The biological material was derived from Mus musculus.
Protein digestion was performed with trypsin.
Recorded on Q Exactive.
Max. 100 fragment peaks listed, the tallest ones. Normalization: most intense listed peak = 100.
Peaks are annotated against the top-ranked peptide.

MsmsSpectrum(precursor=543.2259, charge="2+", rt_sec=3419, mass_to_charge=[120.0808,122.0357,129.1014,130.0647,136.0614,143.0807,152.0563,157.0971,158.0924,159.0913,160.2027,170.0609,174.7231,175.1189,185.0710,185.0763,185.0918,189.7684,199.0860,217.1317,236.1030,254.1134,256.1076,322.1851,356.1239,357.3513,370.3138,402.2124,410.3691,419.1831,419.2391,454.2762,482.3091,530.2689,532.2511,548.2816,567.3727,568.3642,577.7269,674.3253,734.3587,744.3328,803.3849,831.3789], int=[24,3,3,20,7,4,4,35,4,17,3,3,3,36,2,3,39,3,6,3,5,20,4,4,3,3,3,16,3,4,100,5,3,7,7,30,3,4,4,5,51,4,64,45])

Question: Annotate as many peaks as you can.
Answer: 175.1189 is y1 +R | 322.1851 is y2 +F | 419.2391 is y3 +P | 548.2816 is y4 +E | 734.3587 is y5 +W | 185.0918 is b2 +SP | 158.0924 is y1-NH3 | 402.2124 is y3-NH3 | 530.2689 is y4-H2O | 803.3849 is y6-H3PO4 | 254.1134 is b3-H3PO4 | 157.0971 is a2 | 120.0808 is immonium F | 159.0913 is immonium W

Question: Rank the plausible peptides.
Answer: SPS(+79.97)WEPFR, 0.99

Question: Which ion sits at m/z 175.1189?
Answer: It is y1 at m/z 175.1189: the last residue (R), charge 1+.

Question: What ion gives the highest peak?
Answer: You are looking at y3 at m/z 419.2391, which corresponds to the last 3 residues (PFR), charge 1+.